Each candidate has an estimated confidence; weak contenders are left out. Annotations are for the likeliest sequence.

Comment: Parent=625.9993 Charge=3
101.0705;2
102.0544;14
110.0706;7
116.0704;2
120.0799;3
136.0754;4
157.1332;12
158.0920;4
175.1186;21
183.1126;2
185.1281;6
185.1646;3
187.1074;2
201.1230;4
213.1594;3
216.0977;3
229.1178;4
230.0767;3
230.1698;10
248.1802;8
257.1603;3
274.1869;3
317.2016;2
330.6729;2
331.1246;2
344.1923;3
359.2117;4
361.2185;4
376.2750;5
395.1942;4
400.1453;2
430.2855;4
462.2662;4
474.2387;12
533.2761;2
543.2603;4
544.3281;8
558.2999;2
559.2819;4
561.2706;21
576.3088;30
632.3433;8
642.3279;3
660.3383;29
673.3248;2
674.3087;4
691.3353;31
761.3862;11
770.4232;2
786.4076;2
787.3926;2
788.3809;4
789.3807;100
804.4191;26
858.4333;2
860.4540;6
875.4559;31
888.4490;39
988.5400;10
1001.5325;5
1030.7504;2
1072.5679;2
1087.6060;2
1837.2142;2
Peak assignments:
- 175.1186: y1
- 274.1869: y2
- 361.2185: y3
- 462.2662: y4
- 576.3088: y5
- 691.3353: y6
- 804.4191: y7
- 875.4559: y8
- 988.5400: y9
- 1087.6060: y10
- 359.2117: b1
- 474.2387: b2
- 561.2706: b3
- 660.3383: b4
- 789.3807: b5
- 888.4490: b6
- 1001.5325: b7
- 1072.5679: b8
- 158.0920: y1-NH3
- 257.1603: y2-NH3
- 344.1923: y3-NH3
- 558.2999: y5-H2O
- 559.2819: y5-NH3
- 673.3248: y6-H2O
- 674.3087: y6-NH3
- 786.4076: y7-H2O
- 787.3926: y7-NH3
- 858.4333: y8-NH3
- 543.2603: b3-H2O
- 642.3279: b4-H2O
- 533.2761: a3
- 632.3433: a4
- 761.3862: a5
- 860.4540: a6
- 157.1332: internal LA-CO
- 185.1281: internal LA
- 185.1646: internal VL-CO
- 187.1074: internal SV
- 201.1230: internal VE-CO
- 213.1594: internal VL
- 216.0977: internal NT
- 229.1178: internal VE
- 230.0767: internal DN
- 331.1246: internal DNT
- 102.0544: immonium E
- 230.1698: cleaved tag
Best match: (tmt)-EDSVEVLAIDNTSVR 99%
Monoisotopic mass: 1874.9788 Da | Precursor error: -1.5 ppm | Matched intensity: 89% | Bonds covered: 14 of 14 | Protein's organism: Mus musculus | Neutral mass: 1874.976 Da

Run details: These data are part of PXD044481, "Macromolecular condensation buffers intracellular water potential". In terms of species, the sample is from Mus musculus. Conditions of this sample: material: primary lung fibroblasts; tmt channels: control, hypoosmotic, hyperosmotic, low temperature, high temperature (duplicates) mixed in one run. Enzymatic digestion was performed using trypsin. Fragmentation was carried out by HCD, with Q Exactive as the instrument.